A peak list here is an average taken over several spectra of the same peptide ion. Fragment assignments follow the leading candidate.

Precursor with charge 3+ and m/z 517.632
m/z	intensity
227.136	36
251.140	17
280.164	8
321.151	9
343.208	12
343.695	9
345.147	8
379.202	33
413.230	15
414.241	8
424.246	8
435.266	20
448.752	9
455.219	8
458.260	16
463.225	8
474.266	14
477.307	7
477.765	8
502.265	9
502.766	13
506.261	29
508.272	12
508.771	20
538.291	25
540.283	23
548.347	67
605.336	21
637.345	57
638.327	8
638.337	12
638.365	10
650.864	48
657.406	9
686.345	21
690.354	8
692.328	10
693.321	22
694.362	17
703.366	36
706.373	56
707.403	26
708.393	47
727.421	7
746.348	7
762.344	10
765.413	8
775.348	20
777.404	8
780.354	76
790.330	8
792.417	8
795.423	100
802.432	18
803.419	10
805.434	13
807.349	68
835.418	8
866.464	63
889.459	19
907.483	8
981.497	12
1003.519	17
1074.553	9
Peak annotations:
y4 538.291
y6 708.393
y7 795.423
y8 866.464
y9 1003.519
y9++ 502.265
y10 1074.553
y12++ 650.864
y13++ 707.403
b4 477.307
b5 548.347
b6++ 343.208
y2-NH3 321.151
y7-H2O 777.404
b8-H2O++ 413.230
b9-H2O++ 448.752
internal-LLAH 435.266
Leading candidate: HLLLAHASAVSLYR
Reliability: 0.99
PTMs: none; Calculated mass: 1549.8729 Da; Explained intensity: 36%; Bond coverage: 8 of 13

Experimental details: Material from Zea mays was analysed. Precursors were fragmented using CID.